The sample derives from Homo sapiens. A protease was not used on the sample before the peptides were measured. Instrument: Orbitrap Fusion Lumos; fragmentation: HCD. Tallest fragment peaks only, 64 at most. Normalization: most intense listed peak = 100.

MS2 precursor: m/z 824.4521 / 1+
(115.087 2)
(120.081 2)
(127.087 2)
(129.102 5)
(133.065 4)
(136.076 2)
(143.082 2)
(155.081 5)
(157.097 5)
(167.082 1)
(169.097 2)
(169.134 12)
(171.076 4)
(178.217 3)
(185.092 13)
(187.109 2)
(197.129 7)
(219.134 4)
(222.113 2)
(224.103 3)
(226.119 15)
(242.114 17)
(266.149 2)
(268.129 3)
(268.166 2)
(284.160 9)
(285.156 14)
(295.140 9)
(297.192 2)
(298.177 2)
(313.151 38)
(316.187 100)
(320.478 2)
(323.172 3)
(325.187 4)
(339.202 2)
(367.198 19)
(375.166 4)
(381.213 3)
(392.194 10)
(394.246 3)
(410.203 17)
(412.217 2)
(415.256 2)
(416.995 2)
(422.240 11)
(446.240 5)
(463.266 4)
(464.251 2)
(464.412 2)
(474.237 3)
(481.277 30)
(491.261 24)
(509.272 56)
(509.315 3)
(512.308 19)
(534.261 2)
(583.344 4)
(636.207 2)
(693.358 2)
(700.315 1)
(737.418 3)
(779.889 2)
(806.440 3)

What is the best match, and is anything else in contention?
  SPGAPVPSL (very high, 99%)

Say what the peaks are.
y(2) 219.134, y(3) 316.187, y(4) 415.256, y(5) 512.308, y(6) 583.344, y(8) 737.418, b(2) 185.092, b(3) 242.114, b(4) 313.151, b(5) 410.203, b(6) 509.272, b(8) 693.358, y(3)-18 298.177, b(4)-18 295.140, b(5)-18 392.194, b(6)-18 491.261, a(2) 157.097, a(4) 285.156, a(6) 481.277, precursor-18 806.440, int PG-28 127.087, int PG 155.081, int AP 169.097, int PV-28 169.134, int PV 197.129, int PGA 226.119, int VPS-18 266.149, int APV 268.166, int VPS 284.160, int PGAP 323.172, int GAPV 325.187, int PVPS 381.213, int PGAPV 422.240

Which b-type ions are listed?
b2, b3, b4, b5, b6 and b8.

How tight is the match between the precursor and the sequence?
Theory gives m/z 824.4512; the error is then +1.0 ppm.